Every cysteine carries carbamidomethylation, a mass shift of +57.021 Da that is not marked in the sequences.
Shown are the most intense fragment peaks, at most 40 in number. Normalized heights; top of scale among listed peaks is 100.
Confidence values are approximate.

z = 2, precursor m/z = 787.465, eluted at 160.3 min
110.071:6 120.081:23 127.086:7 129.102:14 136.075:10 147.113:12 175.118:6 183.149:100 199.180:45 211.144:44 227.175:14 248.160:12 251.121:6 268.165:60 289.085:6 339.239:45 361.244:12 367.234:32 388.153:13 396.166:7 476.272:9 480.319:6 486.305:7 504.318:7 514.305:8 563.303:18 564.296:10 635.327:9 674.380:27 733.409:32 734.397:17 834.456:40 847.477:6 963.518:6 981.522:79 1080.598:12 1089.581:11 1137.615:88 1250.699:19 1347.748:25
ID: LIPLGVFTGLSN(deam)LTK (99%)
Formula: C74H124N16O21
Share of listed intensity explained: 80%
Bond coverage: 12 of 14
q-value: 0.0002
Organism: Mus musculus
Measured neutral mass: 1572.915 Da
Fragment ions: internal IP-CO (183.149); y11 (1137.615); y9 (981.522); internal PLG (268.165); a2 (199.180); internal IP (211.144); y8 (834.456); internal PLGV (367.234); y7 (733.409); y13++ (674.380); y13 (1347.748); immonium F (120.081); y12 (1250.699); y5 (563.303); y1-H2O (129.102); b2 (227.175); y2 (248.160); y10 (1080.598); y3 (361.244); y1 (147.113); y4 (476.272); internal PLGVF (514.305); y9-H2O (963.518)

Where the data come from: Species sampled: Mus musculus. Experimental condition: genotype: wild type. Protease: trypsin. MS/MS on Q Exactive Plus, fragmentation by HCD.